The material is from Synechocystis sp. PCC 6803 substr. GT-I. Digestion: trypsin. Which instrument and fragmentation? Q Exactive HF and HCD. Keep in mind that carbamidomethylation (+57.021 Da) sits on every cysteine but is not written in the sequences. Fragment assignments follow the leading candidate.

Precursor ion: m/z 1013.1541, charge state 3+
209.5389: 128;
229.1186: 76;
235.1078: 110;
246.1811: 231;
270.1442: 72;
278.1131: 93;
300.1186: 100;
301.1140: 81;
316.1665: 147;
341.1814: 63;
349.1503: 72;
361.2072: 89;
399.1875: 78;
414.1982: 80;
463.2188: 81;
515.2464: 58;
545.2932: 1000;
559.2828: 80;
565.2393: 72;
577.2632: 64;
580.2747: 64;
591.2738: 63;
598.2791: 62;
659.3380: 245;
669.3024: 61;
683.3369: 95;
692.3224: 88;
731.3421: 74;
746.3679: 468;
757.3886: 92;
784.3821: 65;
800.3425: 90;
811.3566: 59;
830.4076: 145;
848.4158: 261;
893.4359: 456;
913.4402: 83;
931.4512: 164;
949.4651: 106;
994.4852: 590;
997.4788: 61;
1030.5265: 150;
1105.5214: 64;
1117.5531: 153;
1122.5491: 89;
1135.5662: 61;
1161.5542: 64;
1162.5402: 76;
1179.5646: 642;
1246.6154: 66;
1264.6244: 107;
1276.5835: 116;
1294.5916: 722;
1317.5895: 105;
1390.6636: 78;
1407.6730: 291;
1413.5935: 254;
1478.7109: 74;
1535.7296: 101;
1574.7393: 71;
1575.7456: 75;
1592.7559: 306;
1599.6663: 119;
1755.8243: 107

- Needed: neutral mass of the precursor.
  Mass (neutral) 3036.440 Da, computed as (m/z − 1.00728) × 3.

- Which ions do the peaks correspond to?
  229.1186 = int(VE) | 235.1078 = b2 | 246.1811 = y2 | 278.1131 = int(YGG) | 300.1186 = int(PSD) | 301.1140 = int(DGQ) | 316.1665 = b3-H2O | 349.1503 = int(FSN) | 361.2072 = y3 | 399.1875 = int(PSDV) | 414.1982 = int(LDGQ) | 463.2188 = b4 | 545.2932 = y5 | 591.2738 = b5 | 659.3380 = y6 | 692.3224 = b6 | 731.3421 = b7-H2O | 746.3679 = y7 | 830.4076 = b8-H2O | 848.4158 = b8 | 893.4359 = y8 | 931.4512 = b9-H2O | 949.4651 = b9 | 994.4852 = y9 | 1030.5265 = b10-H2O | 1105.5214 = y10-NH3 | 1117.5531 = b11-H2O | 1122.5491 = y10 | 1135.5662 = b11 | 1161.5542 = y11-H2O | 1162.5402 = y11-NH3 | 1179.5646 = y11 | 1264.6244 = b12-H2O | 1276.5835 = y12-H2O | 1294.5916 = y12 | 1407.6730 = y13 | 1478.7109 = y14 | 1535.7296 = y15 | 1574.7393 = y16-H2O | 1575.7456 = y16-H2O isotope | 1592.7559 = y16 | 1755.8243 = y17

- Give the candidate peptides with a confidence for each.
  #1 FSVEQTGVTVSFYGGALDGQTFSNPSDVK (confidence 99%)

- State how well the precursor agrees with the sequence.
  Against the calculated m/z of 1013.1524, the error is +1.7 ppm.

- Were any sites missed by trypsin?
  The peptide contains none.

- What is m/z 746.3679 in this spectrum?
  You are looking at y7 at m/z 746.3679, which corresponds to the last 7 residues (SNPSDVK), charge 1+.